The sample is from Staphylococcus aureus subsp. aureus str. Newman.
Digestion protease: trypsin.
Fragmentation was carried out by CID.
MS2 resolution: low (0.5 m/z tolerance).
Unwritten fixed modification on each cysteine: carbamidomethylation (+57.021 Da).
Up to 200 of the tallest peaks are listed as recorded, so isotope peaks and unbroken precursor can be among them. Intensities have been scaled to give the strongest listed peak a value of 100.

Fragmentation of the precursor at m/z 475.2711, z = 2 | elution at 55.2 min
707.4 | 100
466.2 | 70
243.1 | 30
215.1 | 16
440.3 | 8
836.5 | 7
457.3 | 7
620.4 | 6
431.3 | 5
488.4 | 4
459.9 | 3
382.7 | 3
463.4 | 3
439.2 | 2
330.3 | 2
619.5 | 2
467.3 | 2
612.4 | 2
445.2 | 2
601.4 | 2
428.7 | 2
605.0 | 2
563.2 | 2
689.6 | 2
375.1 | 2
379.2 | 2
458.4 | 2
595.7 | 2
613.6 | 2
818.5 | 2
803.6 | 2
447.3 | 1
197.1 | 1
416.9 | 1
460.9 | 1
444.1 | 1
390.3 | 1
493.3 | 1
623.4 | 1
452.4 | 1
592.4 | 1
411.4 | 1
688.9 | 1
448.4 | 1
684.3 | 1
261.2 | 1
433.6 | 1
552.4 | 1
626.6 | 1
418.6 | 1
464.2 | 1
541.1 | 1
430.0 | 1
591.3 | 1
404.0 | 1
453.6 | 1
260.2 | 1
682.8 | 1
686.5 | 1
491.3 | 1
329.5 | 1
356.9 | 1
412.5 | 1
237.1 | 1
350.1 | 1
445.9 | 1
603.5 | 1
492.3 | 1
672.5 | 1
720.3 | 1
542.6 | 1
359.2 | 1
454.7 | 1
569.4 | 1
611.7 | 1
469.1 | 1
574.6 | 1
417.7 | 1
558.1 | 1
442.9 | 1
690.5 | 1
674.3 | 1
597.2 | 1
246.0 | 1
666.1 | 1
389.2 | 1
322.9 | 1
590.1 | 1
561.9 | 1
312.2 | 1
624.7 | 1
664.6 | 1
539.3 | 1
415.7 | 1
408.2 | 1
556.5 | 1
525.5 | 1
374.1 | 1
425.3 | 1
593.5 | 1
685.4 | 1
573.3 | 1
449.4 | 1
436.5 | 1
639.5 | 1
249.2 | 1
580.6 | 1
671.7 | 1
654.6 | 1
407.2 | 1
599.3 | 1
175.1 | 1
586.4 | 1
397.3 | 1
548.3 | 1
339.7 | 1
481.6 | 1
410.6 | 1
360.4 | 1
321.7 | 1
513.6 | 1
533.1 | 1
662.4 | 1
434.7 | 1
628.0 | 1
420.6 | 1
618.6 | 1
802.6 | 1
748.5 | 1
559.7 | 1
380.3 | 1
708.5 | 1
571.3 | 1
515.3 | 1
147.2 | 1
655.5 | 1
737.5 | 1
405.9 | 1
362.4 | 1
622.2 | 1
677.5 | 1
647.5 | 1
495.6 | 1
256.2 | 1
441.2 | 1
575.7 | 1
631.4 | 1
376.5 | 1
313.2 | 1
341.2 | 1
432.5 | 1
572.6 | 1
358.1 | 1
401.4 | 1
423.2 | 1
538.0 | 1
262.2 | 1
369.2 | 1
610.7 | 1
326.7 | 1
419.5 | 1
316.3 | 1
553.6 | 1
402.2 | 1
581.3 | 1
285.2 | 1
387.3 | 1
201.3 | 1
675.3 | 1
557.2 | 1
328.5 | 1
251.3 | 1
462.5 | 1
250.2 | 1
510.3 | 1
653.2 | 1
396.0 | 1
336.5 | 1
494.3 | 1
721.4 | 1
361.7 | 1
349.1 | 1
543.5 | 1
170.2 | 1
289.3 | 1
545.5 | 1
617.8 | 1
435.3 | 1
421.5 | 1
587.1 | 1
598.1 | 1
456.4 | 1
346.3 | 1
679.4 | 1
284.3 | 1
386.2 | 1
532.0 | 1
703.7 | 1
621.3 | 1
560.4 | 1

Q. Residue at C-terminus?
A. Lysine, i.e. K.

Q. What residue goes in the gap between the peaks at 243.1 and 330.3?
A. The gap equals 87.2 and corresponds to serine (S), which has a residue mass of 87.0.

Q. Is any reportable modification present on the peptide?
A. None.

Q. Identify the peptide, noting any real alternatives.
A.
#1 IESGGFVLK [0.99]

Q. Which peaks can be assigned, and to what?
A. 215.1 a2; 243.1 b2; 330.3 b3; 466.2 precursor-H2O++; 488.4 y4-H2O; 620.4 y6; 621.3 y6 M+1; 707.4 y7; 708.5 y7 M+1; 836.5 y8

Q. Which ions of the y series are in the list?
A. y6, y7 and y8.

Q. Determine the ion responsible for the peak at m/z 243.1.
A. It is b2 at m/z 243.1: the first 2 residues (IE), charge 1+.